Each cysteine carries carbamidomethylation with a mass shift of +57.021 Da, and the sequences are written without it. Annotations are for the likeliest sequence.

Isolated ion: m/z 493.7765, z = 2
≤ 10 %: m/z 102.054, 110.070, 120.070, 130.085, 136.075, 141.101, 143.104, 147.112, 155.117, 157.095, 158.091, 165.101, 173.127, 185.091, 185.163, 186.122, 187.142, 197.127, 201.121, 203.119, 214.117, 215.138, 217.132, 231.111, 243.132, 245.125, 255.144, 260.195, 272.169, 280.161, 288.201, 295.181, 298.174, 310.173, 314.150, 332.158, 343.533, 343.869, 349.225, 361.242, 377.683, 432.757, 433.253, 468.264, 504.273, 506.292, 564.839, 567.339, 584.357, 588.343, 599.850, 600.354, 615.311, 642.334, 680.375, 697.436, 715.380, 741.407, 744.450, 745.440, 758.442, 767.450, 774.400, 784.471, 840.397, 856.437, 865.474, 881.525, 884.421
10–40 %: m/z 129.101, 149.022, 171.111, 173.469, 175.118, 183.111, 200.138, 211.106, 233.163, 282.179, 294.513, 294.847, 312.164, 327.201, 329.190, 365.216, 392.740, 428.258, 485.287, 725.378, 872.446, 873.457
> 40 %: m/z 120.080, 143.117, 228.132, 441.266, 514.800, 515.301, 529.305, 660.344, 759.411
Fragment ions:
175.12 → y1
272.17 → y2
329.19 → y3
428.26 → y4
529.31 → y5
660.34 → y6
759.41 → y7
873.46 → y8
228.13 → b2
327.20 → b3
715.38 → b7
158.09 → y1-NH3
255.14 → y2-NH3
312.16 → y3-NH3
642.33 → y6-H2O
741.41 → y7-H2O
211.11 → b2-NH3
310.17 → b3-NH3
200.14 → a2
Likeliest peptide: LNVMTVGPR
Estimated confidence: firm, 99%
Other candidates: none
Chemical formula: C42H75N13O12S | Theoretical neutral mass: 985.5379 Da | Bonds covered: 8 of 8 | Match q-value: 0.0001 | Order not fixed by the main ion series: none

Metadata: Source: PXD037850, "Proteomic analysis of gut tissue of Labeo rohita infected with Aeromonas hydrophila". Sample organism: Labeo rohita. Peptides were produced with trypsin as the protease. Tandem mass spectra were obtained on Orbitrap Fusion by means of HCD fragmentation.